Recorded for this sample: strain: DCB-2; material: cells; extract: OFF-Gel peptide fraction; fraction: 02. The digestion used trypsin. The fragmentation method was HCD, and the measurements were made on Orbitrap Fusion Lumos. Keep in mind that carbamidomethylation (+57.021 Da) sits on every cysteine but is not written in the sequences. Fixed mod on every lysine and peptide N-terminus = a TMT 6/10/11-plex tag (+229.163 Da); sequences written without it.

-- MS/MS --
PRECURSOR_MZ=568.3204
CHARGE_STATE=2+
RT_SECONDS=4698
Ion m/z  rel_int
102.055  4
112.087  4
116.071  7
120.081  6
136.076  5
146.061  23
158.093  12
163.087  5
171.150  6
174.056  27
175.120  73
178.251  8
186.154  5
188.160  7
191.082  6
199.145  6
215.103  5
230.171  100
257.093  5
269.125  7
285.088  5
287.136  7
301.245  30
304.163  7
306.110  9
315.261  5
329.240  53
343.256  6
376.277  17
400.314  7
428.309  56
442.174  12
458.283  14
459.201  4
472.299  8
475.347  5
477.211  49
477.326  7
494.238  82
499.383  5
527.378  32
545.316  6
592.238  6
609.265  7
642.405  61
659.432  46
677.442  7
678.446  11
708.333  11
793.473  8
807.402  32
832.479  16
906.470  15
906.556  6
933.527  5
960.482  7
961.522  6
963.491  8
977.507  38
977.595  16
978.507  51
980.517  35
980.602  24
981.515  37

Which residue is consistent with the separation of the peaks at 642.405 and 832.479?
The gap amounts to 190.074; the matching residue is tryptophan (W) with oxidation to kynurenine at residue mass 190.074.

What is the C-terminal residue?
R = arginine.

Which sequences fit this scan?
VVVDW[Trp->Kynurenin]ER - 90%

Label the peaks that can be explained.
175.120 y1
304.163 y2
494.238 y3
609.265 y4
708.333 y5
807.402 y6
329.240 b1
428.309 b2
527.378 b3
642.405 b4
832.479 b5
961.522 b6
158.093 y1-NH3
287.136 y2-NH3
477.211 y3-NH3
592.238 y4-NH3
301.245 a1
400.314 a2
499.383 a3
933.527 a6
171.150 int. VV-CO
199.145 int. VV
215.103 int. VD
306.110 int. DW[Trp->Kynurenin]
102.055 immonium E
112.087 immonium R-NH3
230.171 whole tag

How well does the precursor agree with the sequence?
The mass error is +2.3 ppm, as the calculated m/z is 568.3191.